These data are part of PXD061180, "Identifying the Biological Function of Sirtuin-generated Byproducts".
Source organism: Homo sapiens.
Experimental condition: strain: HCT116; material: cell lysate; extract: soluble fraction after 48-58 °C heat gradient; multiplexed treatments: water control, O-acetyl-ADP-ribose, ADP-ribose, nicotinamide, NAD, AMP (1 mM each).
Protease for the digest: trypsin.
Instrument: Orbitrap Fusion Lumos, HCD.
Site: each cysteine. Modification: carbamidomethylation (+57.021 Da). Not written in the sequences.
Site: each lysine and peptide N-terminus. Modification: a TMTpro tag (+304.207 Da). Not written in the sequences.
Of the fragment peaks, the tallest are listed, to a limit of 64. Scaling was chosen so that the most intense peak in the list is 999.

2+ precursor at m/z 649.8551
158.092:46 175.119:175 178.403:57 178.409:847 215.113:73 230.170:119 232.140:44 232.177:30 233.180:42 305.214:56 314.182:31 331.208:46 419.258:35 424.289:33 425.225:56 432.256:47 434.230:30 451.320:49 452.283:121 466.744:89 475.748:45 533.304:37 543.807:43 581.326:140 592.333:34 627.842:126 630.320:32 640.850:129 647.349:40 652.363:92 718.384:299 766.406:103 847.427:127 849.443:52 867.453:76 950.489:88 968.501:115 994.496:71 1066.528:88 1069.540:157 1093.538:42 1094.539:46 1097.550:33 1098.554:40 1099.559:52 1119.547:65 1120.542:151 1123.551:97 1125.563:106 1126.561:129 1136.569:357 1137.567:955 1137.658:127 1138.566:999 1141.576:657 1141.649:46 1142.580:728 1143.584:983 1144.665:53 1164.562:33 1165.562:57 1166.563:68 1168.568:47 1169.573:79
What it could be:
1. FEANTTVGR (confidence 99%)
Modified residues: only the fixed ones
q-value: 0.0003
From protein: Peroxiredoxin-6 (PRDX6, P30041)
Residues: 14-22
Precursor neutral mass: 1297.696 Da
Cleavage: one end was not made by the enzyme
Explained peaks: 158.09 y1-17, 175.12 y1, 215.11 y2-17, 232.14 y2, 305.21 intact tag, 314.18 y3-17, 331.21 y3, 424.29 a1, 432.26 y4, 452.28 b1, 533.30 y5, 581.33 b2, 630.32 y6-17, 640.85 parent-18^2, 647.35 y6, 652.36 b3, 718.38 y7, 766.41 b4, 847.43 y8, 849.44 b5-18, 867.45 b5, 950.49 b6-18, 968.50 b6